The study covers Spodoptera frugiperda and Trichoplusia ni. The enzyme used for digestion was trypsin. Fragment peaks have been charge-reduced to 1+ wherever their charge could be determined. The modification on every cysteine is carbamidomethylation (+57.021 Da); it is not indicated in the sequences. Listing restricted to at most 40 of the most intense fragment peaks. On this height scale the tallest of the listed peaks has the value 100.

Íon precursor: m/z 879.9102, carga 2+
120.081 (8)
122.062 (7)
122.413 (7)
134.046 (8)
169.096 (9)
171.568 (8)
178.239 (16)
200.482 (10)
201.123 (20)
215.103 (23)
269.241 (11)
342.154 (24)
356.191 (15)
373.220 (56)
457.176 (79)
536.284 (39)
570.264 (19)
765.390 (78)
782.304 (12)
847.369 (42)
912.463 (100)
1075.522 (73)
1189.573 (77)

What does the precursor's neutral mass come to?
Take the m/z, subtract 1.00728, multiply what remains by 2, and you get 1757.806 Da.

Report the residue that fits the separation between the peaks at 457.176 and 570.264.
The distance between the peaks is 113.088, which fits the residue mass of leucine or isoleucine (L/I), 113.084.

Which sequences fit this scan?
1. (pyro)-QMVDLNYFGTAYPTR 99%

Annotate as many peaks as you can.
373.220 y3 | 536.284 y4 | 765.390 y7 | 912.463 y8 | 1075.522 y9 | 1189.573 y10 | 342.154 b3 | 457.176 b4 | 570.264 b5 | 847.369 b7 | 356.191 y3-NH3 | 215.103 internal VD | 120.081 imm(F)

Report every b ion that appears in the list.
b3, b4, b5 and b7.

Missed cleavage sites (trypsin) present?
No, none.

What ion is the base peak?
At m/z 912.463: y8, corresponding to the last 8 residues (FGTAYPTR), charge 1+.